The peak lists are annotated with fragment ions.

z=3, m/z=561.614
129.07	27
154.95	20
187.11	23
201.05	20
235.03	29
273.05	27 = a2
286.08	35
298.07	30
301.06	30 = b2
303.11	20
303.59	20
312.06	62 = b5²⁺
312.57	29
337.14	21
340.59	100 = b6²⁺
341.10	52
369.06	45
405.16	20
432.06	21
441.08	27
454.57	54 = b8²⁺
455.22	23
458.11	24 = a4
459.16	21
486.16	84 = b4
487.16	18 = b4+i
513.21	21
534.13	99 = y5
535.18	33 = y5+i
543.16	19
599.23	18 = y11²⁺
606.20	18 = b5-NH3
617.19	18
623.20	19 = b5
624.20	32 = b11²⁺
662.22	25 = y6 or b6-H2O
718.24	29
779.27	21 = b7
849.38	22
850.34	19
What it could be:
1. HYANHGVELKPGVDF 0.99
PTMs: none | Elemental formula: C77H111N21O22 | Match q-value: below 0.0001 | Species: Trichodesmium erythraeum | Neutral mass: 1681.820 Da | Residues whose order the peaks leave open: H1-Y2, A3-N4, L9-K10, G12-F15

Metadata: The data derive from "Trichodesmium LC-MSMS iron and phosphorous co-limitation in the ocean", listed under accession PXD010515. Sample species: Trichodesmium erythraeum IMS101. Sample details: strain: IMS101. The peptides come from proteins digested with trypsin. The spectra were recorded on Orbitrap Fusion. Fragment m/z values are accurate only to about 0.5.